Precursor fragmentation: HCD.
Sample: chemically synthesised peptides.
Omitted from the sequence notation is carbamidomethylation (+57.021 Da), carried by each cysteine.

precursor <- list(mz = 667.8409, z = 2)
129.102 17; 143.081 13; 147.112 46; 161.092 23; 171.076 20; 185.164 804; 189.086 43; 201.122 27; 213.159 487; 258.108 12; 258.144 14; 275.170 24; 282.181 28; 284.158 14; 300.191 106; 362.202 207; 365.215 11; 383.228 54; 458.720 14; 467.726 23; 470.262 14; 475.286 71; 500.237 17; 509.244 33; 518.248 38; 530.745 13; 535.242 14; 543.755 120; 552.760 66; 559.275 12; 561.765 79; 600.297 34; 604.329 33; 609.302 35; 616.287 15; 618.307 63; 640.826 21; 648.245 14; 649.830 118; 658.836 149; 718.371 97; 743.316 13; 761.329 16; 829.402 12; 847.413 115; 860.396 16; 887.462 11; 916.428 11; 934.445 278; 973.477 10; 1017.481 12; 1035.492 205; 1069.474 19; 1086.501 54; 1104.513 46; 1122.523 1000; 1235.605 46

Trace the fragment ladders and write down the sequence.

Converting the precursor at m/z 667.8409 (2+) to neutral mass gives 1333.667 Da.

The y ladder begins at 19.018 (water plus a proton) and is read from the C-terminus:
y1 147.112: +128.094 = K
y2 275.170: +128.058 = Q
y3 362.202: +87.032 = S
y4 475.286: +113.084 = L/I
y5 604.329: +129.043 = E
y6 718.371: +114.042 = N
y7 847.413: +129.042 = E
y8 934.445: +87.032 = S
y9 1035.492: +101.047 = T
y10 1122.523: +87.031 = S
y11 1235.605: +113.082 = L/I
Difference between MH+ and the last y ion: 99.07 = V

Starting from a proton (1.007), the b series reads from the N-terminus:
b2 213.159: +212.152 = maybe L/I + V; order not shown
b3 300.191: +87.032 = S
b 860.396: +560.205 = a gap, left open
b 973.477: +113.081 = L/I
Subtract the last b ion from the whole peptide (MH+, less water): 343.19 = a gap, left open

Matched to VLSTSENEISQK, 1333.673 Da calc. Telling L from I takes more than these masses.

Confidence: confident
Matched peaks:
* 129.102 = y1-H2O
* 147.112 = y1
* 161.092 = int(ST-CO)
* 171.076 = int(ST-H2O)
* 185.164 = a2
* 189.086 = int(ST)
* 201.122 = int(LS)
* 213.159 = b2
* 258.144 = y2-NH3
* 275.170 = y2
* 282.181 = b3-H2O
* 300.191 = b3
* 362.202 = y3
* 383.228 = b4-H2O
* 458.720 = y8-H2O++
* 467.726 = y8++
* 470.262 = b5-H2O
* 475.286 = y4
* 509.244 = y9-H2O++
* 518.248 = y9++
* 552.760 = y10-H2O++
* 561.765 = y10++
* 604.329 = y5
* 609.302 = y11-H2O++
* 618.307 = y11++
* 658.836 = precursor-H2O++
* 718.371 = y6
* 829.402 = y7-H2O
* 847.413 = y7
* 860.396 = b8
* 916.428 = y8-H2O
* 934.445 = y8
* 973.477 = b9
* 1017.481 = y9-H2O
* 1035.492 = y9
* 1104.513 = y10-H2O
* 1122.523 = y10
* 1235.605 = y11